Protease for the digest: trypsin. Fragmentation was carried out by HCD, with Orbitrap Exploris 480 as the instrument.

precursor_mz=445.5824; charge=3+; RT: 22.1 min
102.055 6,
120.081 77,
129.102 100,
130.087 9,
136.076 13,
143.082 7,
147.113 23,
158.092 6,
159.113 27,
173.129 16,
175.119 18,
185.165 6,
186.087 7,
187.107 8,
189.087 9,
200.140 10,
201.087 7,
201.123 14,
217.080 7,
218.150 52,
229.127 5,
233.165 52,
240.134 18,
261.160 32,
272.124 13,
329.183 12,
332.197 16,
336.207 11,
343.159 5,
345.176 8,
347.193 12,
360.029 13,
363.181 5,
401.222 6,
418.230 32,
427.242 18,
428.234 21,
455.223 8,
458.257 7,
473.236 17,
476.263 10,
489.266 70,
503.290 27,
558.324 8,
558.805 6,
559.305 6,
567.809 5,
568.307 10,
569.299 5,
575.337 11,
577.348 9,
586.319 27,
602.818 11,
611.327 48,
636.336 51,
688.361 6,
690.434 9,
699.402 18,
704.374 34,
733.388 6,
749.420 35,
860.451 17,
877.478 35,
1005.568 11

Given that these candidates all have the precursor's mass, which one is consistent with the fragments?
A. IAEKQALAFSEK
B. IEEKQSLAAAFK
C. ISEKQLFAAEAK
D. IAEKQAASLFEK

Select C (ISEKQLFAAEAK).

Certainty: very high
Peak annotations:
102.055,imm. E
120.081,imm. F
129.102,y1-H2O+
130.087,y1-NH3+
143.082,internal AA
147.113,y1+
173.129,a2+
189.087,internal SE-CO
200.140,y2-H2O+
201.087,internal AE
201.123,b2+
217.080,internal SE
218.150,y2+
233.165,internal LF-CO
261.160,internal LF
272.124,internal AAE
329.183,y3-H2O+
332.197,internal LFA
343.159,internal AAEA
345.176,internal SEK
347.193,y3+
418.230,y4+
458.257,b4+
473.236,internal SEKQ
489.266,y5+
503.290,y9++
558.324,a5+
558.805,y10-H2O++
559.305,y10-H2O++ M+1
567.809,y10++
568.307,b5-H2O+
586.319,b5+
602.818,y11-NH3++
611.327,y11++
636.336,y6+
699.402,b6+
749.420,y7+
860.451,y8-NH3+
877.478,y8+
1005.568,y9+
Apparently also in the isolation window: SVEVLMGR (2+, m/z 445.74): y1+ 175.119, b2+ 187.107, y3+ 363.181, y4+ 476.263, y5+ 575.337, y6+ 704.374